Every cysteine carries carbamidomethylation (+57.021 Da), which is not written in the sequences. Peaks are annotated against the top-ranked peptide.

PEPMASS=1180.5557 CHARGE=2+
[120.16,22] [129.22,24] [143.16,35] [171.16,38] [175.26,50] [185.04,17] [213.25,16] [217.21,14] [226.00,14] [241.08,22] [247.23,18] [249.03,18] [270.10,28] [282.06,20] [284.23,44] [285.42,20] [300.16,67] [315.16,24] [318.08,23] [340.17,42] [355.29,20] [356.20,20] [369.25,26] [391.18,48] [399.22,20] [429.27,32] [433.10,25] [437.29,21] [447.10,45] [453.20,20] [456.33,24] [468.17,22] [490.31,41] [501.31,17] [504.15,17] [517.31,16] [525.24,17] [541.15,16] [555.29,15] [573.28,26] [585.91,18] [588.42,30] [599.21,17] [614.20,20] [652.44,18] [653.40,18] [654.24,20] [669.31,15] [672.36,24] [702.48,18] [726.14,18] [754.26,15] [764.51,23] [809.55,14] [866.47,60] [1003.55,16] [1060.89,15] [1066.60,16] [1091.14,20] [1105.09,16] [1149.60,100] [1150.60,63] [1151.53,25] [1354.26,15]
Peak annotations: 175.26: y1 | 391.18: y3 | 490.31: y4 | 866.47: y8 | 1149.60: y11 | 318.08: b3 | 433.10: b4 | 300.16: b3-H2O | 1150.60: y11 iso1
ID: FGIDTTFVGGTDPADYAAAVTDR
Confidence: 90%
Calculated monoisotopic mass: 2359.0968 Da | Precursor mass error: +0.0 ppm | Explained intensity: 29% | Bond coverage: 7 of 22 | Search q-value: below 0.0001 | Protein match: O-acetylhomoserine/O-acetylserine sulfhydrylase (MSMEI_0232, I7FCS7) | Taxon: Mycolicibacterium smegmatis | Observed mass: 2359.097 Da

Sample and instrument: The sample was sourced from Mycolicibacterium smegmatis. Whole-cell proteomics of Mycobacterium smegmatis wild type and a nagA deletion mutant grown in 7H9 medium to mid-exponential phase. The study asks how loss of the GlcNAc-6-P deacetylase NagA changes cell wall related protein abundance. Conditions of this sample: material: whole cells; medium: Middlebrook 7H9; time: mid-exponential phase (OD600 0.8); genotype: wild type. Proteins were cut into peptides with trypsin. The peptides were measured on Orbitrap Fusion. Fragment tolerance: 0.5 m/z.